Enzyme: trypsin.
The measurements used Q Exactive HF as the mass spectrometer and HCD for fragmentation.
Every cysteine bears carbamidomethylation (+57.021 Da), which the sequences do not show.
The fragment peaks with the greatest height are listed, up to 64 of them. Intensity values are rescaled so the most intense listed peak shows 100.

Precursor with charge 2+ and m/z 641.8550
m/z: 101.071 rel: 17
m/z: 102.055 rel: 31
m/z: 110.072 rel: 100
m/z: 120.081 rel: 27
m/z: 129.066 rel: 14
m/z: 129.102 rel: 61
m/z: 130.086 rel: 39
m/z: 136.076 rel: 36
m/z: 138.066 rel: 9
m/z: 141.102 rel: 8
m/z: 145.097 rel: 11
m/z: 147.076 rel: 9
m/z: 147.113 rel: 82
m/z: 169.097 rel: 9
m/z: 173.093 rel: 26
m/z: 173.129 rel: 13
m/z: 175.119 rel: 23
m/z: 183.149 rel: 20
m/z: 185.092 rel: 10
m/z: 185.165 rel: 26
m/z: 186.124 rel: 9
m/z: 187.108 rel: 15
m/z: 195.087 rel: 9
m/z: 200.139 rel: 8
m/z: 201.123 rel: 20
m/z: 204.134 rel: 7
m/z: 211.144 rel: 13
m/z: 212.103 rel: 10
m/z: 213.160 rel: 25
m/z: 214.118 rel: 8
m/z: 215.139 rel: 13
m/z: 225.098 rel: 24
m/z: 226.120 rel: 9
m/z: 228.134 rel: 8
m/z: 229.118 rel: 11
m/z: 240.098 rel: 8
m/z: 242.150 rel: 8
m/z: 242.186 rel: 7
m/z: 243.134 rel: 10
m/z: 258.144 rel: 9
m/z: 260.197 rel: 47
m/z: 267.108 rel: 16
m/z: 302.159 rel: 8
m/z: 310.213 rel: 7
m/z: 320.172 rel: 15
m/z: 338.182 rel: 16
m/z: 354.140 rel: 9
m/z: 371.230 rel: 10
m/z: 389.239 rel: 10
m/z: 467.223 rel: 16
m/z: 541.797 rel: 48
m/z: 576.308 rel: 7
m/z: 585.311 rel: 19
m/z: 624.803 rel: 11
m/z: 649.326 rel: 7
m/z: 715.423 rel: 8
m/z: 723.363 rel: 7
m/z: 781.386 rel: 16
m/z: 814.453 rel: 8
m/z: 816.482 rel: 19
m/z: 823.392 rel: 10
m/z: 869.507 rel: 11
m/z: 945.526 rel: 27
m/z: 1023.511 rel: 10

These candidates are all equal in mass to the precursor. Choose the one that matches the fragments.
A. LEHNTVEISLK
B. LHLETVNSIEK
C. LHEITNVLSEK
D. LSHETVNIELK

D fits best. Match counts for b and y ions: 6 for A, 3 for B, 2 for C and 12 for D.

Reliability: 0.99
Fragment ions: 102.055 (immonium E) | 110.072 (immonium H) | 129.102 (y_1-H2O) | 130.086 (y_1-NH3) | 147.113 (y_1) | 173.129 (a_2) | 186.124 (internal VN-CO) | 200.139 (internal NI-CO) | 201.123 (b_2) | 214.118 (internal VN) | 215.139 (internal IE-CO) | 225.098 (internal SH) | 228.134 (internal NI) | 242.186 (y_2-H2O) | 243.134 (internal IE) | 260.197 (y_2) | 267.108 (internal HE) | 320.172 (b_3-H2O) | 338.182 (b_3) | 354.140 (internal SHE) | 371.230 (y_3-H2O) | 389.239 (y_3) | 467.223 (b_4) | 541.797 (y_9++) | 576.308 (y_10-H2O++) | 585.311 (y_10++) | 649.326 (b_6-H2O) | 781.386 (b_7) | 816.482 (y_7) | 945.526 (y_8) | 1023.511 (b_9)